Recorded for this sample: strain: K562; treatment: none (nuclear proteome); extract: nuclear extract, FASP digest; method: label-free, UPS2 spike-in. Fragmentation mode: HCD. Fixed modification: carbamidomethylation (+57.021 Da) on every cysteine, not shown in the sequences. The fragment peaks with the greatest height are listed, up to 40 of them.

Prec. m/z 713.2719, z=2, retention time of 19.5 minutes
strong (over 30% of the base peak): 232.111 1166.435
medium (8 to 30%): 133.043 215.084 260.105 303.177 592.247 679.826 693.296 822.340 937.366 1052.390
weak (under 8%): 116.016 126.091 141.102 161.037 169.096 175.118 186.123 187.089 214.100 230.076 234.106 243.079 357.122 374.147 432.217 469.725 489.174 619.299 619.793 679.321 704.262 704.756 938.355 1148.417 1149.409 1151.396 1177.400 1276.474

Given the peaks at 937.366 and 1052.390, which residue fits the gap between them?
The peaks are 115.024 apart, matching asparagine (N) with deamidation with residue mass 115.027.

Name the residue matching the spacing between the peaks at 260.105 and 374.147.
The match is asparagine (N): gap 114.042, residue mass 114.043.

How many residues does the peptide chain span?
Number of residues: 11.

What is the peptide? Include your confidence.
CVNN[Deamidated]DETCEQR
Assignment confidence: 99%

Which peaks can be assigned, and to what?
232.111 a2; 1166.435 y9; 260.105 b2; 133.043 a1; 693.296 y5; 937.366 y7; 1052.390 y8; 822.340 y6; 303.177 y2; 592.247 y4; 175.118 y1; 1149.409 y9-NH3; 374.147 b3; 432.217 y3; 704.756 p-NH3 2+; 230.076 internal NN[Deamidated]; 489.174 b4; 1148.417 y9-H2O; 704.262 p-H2O 2+; 357.122 b3-NH3

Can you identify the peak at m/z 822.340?
The peak at m/z 822.340 is assigned to y6, which represents the last 6 residues (ETCEQR), charge 1+.

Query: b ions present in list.
b2, b3 and b4.

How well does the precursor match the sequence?
Error in ppm: -0.3 (calculated m/z 713.2721).